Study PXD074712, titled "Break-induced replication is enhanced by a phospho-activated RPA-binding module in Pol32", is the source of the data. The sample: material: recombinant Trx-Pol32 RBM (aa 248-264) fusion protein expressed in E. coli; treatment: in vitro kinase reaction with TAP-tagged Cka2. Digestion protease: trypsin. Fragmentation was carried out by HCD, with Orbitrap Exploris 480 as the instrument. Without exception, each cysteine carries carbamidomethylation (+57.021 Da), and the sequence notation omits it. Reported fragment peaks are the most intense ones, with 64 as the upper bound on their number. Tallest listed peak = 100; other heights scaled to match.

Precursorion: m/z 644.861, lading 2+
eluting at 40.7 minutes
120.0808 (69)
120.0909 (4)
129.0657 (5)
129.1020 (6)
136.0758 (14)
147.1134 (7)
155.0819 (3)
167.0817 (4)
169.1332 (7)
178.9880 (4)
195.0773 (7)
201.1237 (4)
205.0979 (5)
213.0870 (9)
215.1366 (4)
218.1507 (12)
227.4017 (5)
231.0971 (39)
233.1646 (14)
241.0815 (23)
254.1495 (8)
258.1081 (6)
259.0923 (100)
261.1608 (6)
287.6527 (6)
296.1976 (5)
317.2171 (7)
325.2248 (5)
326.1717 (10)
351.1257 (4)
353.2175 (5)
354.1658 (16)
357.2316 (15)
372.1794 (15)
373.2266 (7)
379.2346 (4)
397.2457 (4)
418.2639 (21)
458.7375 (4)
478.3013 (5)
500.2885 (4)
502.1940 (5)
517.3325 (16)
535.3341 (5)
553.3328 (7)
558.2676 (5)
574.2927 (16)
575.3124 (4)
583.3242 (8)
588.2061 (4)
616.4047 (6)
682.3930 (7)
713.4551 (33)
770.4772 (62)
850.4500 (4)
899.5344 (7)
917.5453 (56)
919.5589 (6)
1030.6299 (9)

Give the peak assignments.
147.1134 (y1), 218.1507 (y2), 317.2171 (y3), 418.2639 (y4), 517.3325 (y5), 616.4047 (y6), 713.4551 (y7), 357.2316 (y7(2+)), 770.4772 (y8), 917.5453 (y9), 1030.6299 (y10), 259.0923 (b2), 372.1794 (b3), 129.1020 (y1-18), 201.1237 (y2-17), 899.5344 (y9-18), 241.0815 (b2-18), 354.1658 (b3-18), 231.0971 (a2), 155.0819 (internal GP), 205.0979 (internal FG), 233.1646 (internal IF-28), 254.1495 (internal GPV), 261.1608 (internal IF), 296.1976 (internal PVV), 353.2175 (internal GPVV), 397.2457 (internal PVVT), 120.0808 (imm(F))

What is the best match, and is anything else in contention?
EEIFGPVVTVAK
P(correct): 99%

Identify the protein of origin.
Magnesium-activated aldehyde dehydrogenase, cytosolic (ALD6, P54115, Saccharomyces cerevisiae), residues 403 to 414.

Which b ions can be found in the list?
b2 and b3.

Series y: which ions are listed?
y1, y2, y3, y4, y5, y6, y7, y8, y9 and y10.